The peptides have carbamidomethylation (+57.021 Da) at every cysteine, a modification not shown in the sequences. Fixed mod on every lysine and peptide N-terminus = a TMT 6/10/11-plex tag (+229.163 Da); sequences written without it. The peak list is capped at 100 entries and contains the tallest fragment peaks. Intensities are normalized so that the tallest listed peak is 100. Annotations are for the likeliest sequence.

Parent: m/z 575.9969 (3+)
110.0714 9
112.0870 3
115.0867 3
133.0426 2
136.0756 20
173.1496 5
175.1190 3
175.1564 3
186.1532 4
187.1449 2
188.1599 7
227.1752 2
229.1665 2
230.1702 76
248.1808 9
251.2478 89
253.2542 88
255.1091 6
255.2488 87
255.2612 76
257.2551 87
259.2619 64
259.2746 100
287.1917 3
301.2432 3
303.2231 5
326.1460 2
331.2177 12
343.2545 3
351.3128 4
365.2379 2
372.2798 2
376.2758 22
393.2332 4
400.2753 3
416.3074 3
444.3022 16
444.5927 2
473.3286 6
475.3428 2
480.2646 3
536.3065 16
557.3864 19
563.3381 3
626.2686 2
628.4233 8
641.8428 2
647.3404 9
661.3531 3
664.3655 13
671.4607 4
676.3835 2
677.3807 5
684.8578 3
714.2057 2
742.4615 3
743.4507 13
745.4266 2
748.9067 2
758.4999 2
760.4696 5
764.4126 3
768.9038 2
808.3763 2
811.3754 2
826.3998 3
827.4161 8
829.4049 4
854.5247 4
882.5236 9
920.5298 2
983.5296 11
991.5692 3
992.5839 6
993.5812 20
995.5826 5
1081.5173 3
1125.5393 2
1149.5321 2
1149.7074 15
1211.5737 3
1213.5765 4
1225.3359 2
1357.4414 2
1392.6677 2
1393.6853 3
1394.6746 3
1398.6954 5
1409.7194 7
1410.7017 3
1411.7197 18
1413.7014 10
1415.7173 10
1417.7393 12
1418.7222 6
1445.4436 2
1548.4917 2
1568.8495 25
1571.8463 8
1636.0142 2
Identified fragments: 230.1702 = intact tag, 376.2758 = y_1, 136.0756 = Y immonium, 557.3864 = b_3, 536.3065 = y_2, 444.3022 = b_2, 743.4507 = b_5, 664.3655 = y_3, 331.2177 = b_1, 983.5296 = y_5, 647.3404 = y_3-17, 882.5236 = b_6-17, 628.4233 = b_4, 303.2231 = a_1, 416.3074 = a_2, 112.0870 = R-17 immonium, 641.8428 = y_8^2+, 133.0426 = C(cam) immonium
ID: TLLADRYQCK
Posterior probability: 99%
Mods: only the fixed ones; Theoretical neutral mass: 1724.9649 Da; Share of listed intensity explained: 21%; Backbone bonds with an ion: 8 of 9; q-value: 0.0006; Neutral mass: 1724.969 Da; Order not shown by the fragments: R6-Y7

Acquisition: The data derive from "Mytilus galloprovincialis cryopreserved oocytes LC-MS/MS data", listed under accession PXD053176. Source species: Mytilus galloprovincialis. Sample conditions: material: oocytes; multiplexed conditions: seawater control, DMSO 1.5 M, ethylene glycol 1.5 M, each cryoprotectant with flash freezing or monitored slow freezing; fraction: 6. Proteins were digested with trypsin. The measurements were made on LTQ Orbitrap Elite.